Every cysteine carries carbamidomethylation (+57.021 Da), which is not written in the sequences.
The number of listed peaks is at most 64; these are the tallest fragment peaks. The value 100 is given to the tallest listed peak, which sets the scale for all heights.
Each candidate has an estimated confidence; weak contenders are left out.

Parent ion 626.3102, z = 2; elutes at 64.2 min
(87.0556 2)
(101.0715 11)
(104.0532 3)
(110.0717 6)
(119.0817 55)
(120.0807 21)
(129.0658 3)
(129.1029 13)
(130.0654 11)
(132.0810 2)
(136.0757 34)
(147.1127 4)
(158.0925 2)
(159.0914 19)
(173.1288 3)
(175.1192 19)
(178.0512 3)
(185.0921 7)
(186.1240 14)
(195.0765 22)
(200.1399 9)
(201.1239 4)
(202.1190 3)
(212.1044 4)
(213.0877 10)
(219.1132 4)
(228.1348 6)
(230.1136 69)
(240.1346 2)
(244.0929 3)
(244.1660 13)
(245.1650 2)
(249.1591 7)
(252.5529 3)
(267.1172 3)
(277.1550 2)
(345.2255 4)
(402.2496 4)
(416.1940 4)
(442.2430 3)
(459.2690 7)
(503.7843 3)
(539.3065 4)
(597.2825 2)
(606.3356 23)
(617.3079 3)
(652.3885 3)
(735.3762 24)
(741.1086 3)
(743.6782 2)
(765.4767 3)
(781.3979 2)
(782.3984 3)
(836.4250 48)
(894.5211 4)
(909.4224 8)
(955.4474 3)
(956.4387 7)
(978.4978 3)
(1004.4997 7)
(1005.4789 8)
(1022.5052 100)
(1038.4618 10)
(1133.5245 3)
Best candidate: TQWTEFNGIR (prob. 0.99)
Mods: none
Elemental formula: C56H82N16O17
Precursor error: +1.2 ppm
Cleavages seen: 7 of 9
Protein's organism: Homo sapiens
Neutral mass: 1250.606 Da
Ion assignments:
| m/z | ion |
|---|---|
| 175.1192 | y1 |
| 345.2255 | y3 |
| 459.2690 | y4 |
| 606.3356 | y5 |
| 735.3762 | y6 |
| 836.4250 | y7 |
| 1022.5052 | y8 |
| 230.1136 | b2 |
| 416.1940 | b3 |
| 158.0925 | y1-NH3 |
| 442.2430 | y4-NH3 |
| 1004.4997 | y8-H2O |
| 1005.4789 | y8-NH3 |
| 212.1044 | b2-H2O |
| 213.0877 | b2-NH3 |
| 202.1190 | a2 |
| 617.3079 | precursor-H2O²⁺ |
| 87.0556 | imm. N |
| 101.0715 | imm. Q |
| 120.0807 | imm. F |
| 159.0914 | imm. W |

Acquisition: Sample from Homo sapiens. Sample conditions: material: cells; genotype: EGFR S1039A; treatment: EGF; extract: EGFR immunoprecipitate; method: AP-MS, Q Exactive. Protein digestion was performed with trypsin. The data were collected using HCD fragmentation.